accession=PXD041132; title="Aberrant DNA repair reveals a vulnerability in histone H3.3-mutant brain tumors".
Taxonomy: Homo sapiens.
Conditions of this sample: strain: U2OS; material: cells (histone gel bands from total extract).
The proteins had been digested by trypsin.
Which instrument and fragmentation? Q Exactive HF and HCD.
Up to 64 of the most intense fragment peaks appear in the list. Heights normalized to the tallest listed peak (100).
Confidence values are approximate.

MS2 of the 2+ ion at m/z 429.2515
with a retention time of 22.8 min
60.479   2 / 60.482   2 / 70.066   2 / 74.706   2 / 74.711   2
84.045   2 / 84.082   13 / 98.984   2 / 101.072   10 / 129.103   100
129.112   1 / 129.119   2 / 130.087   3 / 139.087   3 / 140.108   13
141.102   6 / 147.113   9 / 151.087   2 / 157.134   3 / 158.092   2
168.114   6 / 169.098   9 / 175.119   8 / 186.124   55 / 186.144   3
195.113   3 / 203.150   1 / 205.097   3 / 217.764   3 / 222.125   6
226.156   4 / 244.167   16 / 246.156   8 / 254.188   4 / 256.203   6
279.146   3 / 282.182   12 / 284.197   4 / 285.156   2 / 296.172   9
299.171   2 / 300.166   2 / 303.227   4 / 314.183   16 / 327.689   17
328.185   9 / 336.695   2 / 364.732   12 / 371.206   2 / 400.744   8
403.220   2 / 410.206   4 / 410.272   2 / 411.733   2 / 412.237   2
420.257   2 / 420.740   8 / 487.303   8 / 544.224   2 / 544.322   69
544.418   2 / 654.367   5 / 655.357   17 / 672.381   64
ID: GKQGGK(prop)AR
How sure: probable
Close rivals: none
Modifications: propionylation on K6
Elemental formula: C35H64N14O11
Calculated mass: 856.4879 Da
Precursor mass error: +0.6 ppm
Intensity explained: 52%
Peak annotations: 175.119 -> y(1)+ | 246.156 -> y(2)+ | 487.303 -> y(4)+ | 544.322 -> y(5)+ | 672.381 -> y(6)+ | 336.695 -> y(6)++ | 400.744 -> y(7)++ | 186.124 -> b(2)+ | 314.183 -> b(3)+ | 371.206 -> b(4)+ | 158.092 -> y(1)-NH3+ | 655.357 -> y(6)-NH3+ | 168.114 -> b(2)-H2O+ | 169.098 -> b(2)-NH3+ | 296.172 -> b(3)-H2O+ | 420.740 -> p-NH3++ | 299.171 -> GGK(prop) internal | 84.045 -> immonium Q-NH3 | 84.082 -> immonium K-NH3 | 101.072 -> immonium Q